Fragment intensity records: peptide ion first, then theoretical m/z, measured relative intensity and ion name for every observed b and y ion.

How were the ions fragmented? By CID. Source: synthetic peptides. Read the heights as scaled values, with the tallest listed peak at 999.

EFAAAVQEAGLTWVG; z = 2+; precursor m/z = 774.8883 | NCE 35
348.16/100 b3
361.19/150 y3
419.19/100 b4
462.23/350 y4
490.23/350 b5
575.32/150 y5
589.30/900 b6
632.34/250 y6
703.38/500 y7
717.36/500 b7
832.42/450 y8
846.40/350 b8
917.44/550 b9
960.48/999 y9
974.46/150 b10
1059.55/350 y10
1087.54/850 b11
1130.58/150 y11
1188.59/500 b12
1201.62/100 y12
1272.66/100 y13
1374.67/450 b13

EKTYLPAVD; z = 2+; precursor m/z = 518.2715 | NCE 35
233.11/90 y2
258.14/20 b2
304.15/10 y3
401.20/999 y4
402.22/170 b7++
451.75/639 b8++
635.34/350 b5
677.35/20 y6
732.39/10 b6
778.40/50 y7
803.43/110 b7
902.50/80 b8

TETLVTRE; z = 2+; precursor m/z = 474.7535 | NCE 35
148.06/50 y1
231.10/500 b2
304.16/110 y2
332.15/180 b3
359.71/60 y6++
401.23/290 b7++
405.21/400 y3
445.23/160 b4
504.28/460 y4
544.30/140 b5
617.36/290 y5
645.35/40 b6
718.41/999 y6
801.45/220 b7

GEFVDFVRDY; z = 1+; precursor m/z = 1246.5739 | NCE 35
433.21/10 b4
453.21/20 y3
548.24/30 b5
552.28/30 y4
695.30/70 b6
699.35/999 y5
794.37/50 b7
814.37/60 y6
913.44/20 y7
950.47/240 b8
1060.51/779 y8
1065.50/949 b9
1189.55/10 y9

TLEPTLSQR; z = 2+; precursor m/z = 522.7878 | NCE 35
175.12/20 y1
215.14/270 b2
303.18/40 y2
344.18/300 b3
351.20/80 y6++
390.21/130 y3
415.72/200 y7++
472.26/20 y8++
503.29/20 y4
604.34/20 y5
655.37/40 b6
701.39/999 y6
830.44/390 y7

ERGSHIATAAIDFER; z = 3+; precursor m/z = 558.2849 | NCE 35
175.12/21 y1
226.12/10 y3++
284.14/156 b5++
286.15/10 b2
304.16/21 y2
340.68/541 b6++
375.69/21 y6++
376.20/822 b7++
411.21/10 y7++
426.72/333 b8++
430.20/31 b4
451.23/250 y3
461.74/31 y8++
462.24/603 b9++
497.76/999 b10++
566.26/375 y4
567.26/822 b5
611.81/146 b12++
679.34/624 y5
680.35/354 b6
685.35/42 b13++
750.38/853 y6
751.38/354 b7
821.42/302 y7
922.46/500 y8
923.47/239 b9
993.50/302 y9
994.51/177 b10

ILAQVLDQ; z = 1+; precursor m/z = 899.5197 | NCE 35
262.10/20 y2
298.21/20 b3
375.19/40 y3
426.27/100 b4
474.26/120 y4
525.34/609 b5
602.31/120 y5
638.42/539 b6
673.35/210 y6
753.45/999 b7
786.44/20 y7

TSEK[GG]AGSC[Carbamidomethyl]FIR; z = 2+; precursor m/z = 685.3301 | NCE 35
288.20/50 y2
318.13/20 b3
435.27/100 y3
526.77/310 y8++
560.27/290 b4
591.29/230 y9++
595.30/180 y4
631.30/460 b5
634.81/100 y10++
739.36/999 y6
775.36/60 b7
810.39/909 y7
935.39/60 b8
1052.53/140 y8
1082.46/30 b9
1181.57/30 y9
1195.54/150 b10

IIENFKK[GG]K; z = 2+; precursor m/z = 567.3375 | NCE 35
227.18/230 b2
332.71/30 y4++
356.22/60 b3
373.22/10 b6++
389.25/260 y2
389.73/200 y5++
454.25/849 y6++
470.26/40 b4
510.80/999 y7++
517.35/250 y3
617.33/70 b5
664.41/240 y4
745.42/30 b6
778.46/509 y5
907.50/969 y6
987.56/90 b7
1020.58/50 y7

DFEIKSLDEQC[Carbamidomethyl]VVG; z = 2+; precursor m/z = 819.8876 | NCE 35
263.10/20 b2
392.15/70 b3
434.21/70 y4
505.23/130 b4
562.27/50 y5
603.29/20 b10++
633.32/80 b5
683.30/120 b11++
688.84/130 y12++
691.31/40 y6
720.36/30 b6
732.84/569 b12++
762.37/20 y13++
782.37/999 b13++
806.33/60 y7
833.44/80 b7
948.47/70 b8
1006.45/110 y9
1077.51/80 b9
1134.55/50 y10
1205.57/120 b10
1247.63/30 y11
1365.60/30 b11
1464.67/60 b12

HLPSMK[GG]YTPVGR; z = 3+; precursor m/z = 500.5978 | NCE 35
175.12/30 y1
214.63/100 y4++
232.14/50 y2
251.15/430 b2
265.16/90 y5++
283.64/20 b5++
331.21/40 y3
346.69/10 y6++
348.20/10 b3
404.71/280 b6++
428.26/999 y4
435.24/110 b4
467.76/180 y7++
486.24/350 b7++
529.31/500 y5
533.28/60 y8++
536.77/500 b8++
566.28/340 b5
576.80/30 y9++
585.29/50 b9++
625.32/659 y10++
634.83/70 b10++
663.34/30 b11++
681.86/30 y11++
692.37/420 y6
808.41/70 b6
971.48/20 b7
1072.52/20 b8

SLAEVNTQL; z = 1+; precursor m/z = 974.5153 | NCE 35
361.21/37 y3
401.20/73 b4
475.25/244 y4
500.27/256 b5
574.32/183 y5
614.31/244 b6
703.36/122 y6
715.36/560 b7
774.40/183 y7
843.42/999 b8

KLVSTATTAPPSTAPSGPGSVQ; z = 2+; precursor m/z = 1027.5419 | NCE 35
487.25/20 y5
544.27/30 y6
600.37/20 b6
701.42/20 b7
728.36/220 y8
784.42/20 b17++
799.39/70 y9
802.47/70 b8
873.50/729 b9
900.44/20 y10
904.97/10 b20++
954.51/70 b21++
970.56/30 b10
987.47/20 y11
1084.53/30 y12
1154.64/20 b12
1181.58/999 y13
1252.62/90 y14
1255.69/80 b13
1326.73/250 b14
1353.66/20 y15
1454.71/20 y16
1510.81/30 b16
1567.83/30 b17